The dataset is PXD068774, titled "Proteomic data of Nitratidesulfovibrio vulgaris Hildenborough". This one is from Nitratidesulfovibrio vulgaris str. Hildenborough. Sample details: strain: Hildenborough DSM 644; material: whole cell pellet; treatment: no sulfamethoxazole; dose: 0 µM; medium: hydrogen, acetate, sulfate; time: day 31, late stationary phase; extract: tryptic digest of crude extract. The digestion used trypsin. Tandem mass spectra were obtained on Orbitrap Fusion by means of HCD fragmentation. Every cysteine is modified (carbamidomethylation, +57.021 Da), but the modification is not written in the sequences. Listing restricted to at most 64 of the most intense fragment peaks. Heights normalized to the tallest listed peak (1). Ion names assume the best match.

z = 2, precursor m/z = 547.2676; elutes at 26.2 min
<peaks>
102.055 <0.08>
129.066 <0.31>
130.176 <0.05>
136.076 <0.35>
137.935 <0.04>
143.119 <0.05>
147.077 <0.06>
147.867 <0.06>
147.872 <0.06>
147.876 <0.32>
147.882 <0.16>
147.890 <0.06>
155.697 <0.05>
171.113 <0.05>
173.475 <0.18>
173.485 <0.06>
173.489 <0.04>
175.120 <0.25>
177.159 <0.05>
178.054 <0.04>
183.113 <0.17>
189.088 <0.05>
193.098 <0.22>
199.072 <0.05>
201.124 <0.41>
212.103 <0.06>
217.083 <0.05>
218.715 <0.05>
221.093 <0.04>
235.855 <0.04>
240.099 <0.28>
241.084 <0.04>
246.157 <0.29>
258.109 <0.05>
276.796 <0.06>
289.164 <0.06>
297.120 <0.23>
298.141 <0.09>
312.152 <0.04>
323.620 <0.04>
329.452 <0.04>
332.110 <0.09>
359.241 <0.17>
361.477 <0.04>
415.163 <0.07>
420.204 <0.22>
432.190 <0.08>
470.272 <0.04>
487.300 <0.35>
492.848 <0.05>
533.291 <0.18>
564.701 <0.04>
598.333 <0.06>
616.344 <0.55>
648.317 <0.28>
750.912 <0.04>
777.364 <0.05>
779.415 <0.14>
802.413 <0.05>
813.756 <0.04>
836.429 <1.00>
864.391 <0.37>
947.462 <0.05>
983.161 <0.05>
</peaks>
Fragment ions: y1 175.120, y2 246.157, y3 359.241, y4 487.300, y5 616.344, y6 779.415, y7 836.429, b2 258.109, y4-NH3 470.272, y5-H2O 598.333, y8-NH3 947.462, b2-H2O 240.099, b2-NH3 241.084, b3-H2O 297.120, a1 102.055, int(GY-CO) 193.098, int(GY) 221.093, immonium Y 136.076
Call: EQGYEQIAR, probability 99%
Molecular formula: C46H72N14O17
Monoisotopic mass: 1092.5200 Da
Intensity explained: 48%
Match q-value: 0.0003
From protein: Nigerythrin (ngr, P30820)
Residues: 56-64
Neutral mass: 1092.521 Da
Order not fixed by the main ion series: E1-Q2
Likely co-fragmented peptide: EVSEDIMNR/2 at m/z 546.75, with y2 289.164, y3 420.204, y4 533.291, y5 648.317, y6 777.364, y7 864.391